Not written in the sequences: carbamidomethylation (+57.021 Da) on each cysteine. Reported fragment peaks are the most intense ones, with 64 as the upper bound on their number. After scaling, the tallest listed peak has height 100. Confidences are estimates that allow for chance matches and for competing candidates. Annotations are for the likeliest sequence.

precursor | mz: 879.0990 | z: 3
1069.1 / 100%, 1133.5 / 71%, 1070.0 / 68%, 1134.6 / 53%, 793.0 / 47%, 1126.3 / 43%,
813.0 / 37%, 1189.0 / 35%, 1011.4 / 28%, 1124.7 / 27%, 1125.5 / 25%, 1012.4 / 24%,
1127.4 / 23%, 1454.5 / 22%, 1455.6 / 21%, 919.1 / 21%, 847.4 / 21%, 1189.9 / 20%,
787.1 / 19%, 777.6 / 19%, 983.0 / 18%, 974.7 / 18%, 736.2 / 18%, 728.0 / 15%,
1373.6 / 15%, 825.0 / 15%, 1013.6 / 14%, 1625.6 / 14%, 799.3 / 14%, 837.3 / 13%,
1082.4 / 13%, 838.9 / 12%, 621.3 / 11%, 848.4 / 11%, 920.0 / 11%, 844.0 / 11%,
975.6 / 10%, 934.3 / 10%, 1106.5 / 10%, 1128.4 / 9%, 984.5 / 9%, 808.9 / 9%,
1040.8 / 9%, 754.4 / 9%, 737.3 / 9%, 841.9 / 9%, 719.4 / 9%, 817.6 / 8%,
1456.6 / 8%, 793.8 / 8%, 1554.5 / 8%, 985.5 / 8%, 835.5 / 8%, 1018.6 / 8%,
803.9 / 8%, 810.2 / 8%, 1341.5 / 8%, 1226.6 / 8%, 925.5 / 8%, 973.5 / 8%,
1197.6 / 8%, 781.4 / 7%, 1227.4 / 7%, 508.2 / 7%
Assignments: 508.2 -> y4 | 621.3 -> y5 +I | 736.2 -> y6 +D | 1126.3 -> y9 +DFQ | 1454.5 -> y12 +NDV | 728.0 -> y12²⁺ | 777.6 -> y13²⁺ +V | 919.1 -> y16²⁺ +VLA | 983.0 -> y17²⁺ +Q | 1040.8 -> y18²⁺ +D | 1069.1 -> y19²⁺ +G | 1133.5 -> y20²⁺ +E | 799.3 -> b8 | 1082.4 -> b11 +VLA | 847.4 -> y7-NH3 | 813.0 -> y14²⁺ or b16²⁺ | 1011.4 -> y8 or b10 | 737.3 -> y6+i | 848.4 -> y7-NH3+i | 1127.4 -> y9+i | 1455.6 -> y12+i
Putative peptide: AGLQEGDQVLAVNDVDFQDIEHSK[+8.0142], almost certain
Molecular formula: C106[13C]6H175N29[15N]2O42
Calculated monoisotopic mass: 2634.2653 Da
Mass error: +3.7 ppm
Intensity explained: 45%
Protein match: PDZ domain-containing protein 11 (PDZD11, Q5EBL8)
Protein positions: 86-109
Protein's organism: Homo sapiens
Precursor neutral mass: 2634.275 Da
Order not fixed by the main ion series: A1-Q4, V9-A11, N13-V15, D16-Q18, E21-K24

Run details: Origin (species): Homo sapiens. SILAC-labelled (light/medium/heavy) RPE-1 cells lysed in NP40 buffer; GFP nanotrap immunoisolation; pooled beads eluted in LDS buffer; SDS-PAGE separation; LC-MS/MS on LTQ Orbitrap Velos. Sample conditions: strain: RPE-1; material: cell lysate; extract: GFP nanotrap immunoprecipitation; silac channels: GFP (light), GFP-SNX3 (medium), GFP-SNX12 (heavy). Protease: trypsin. The instrument in this experiment was LTQ Orbitrap Velos; ions were fragmented by CID. Low-resolution MS/MS; allow 0.5 m/z on fragment masses.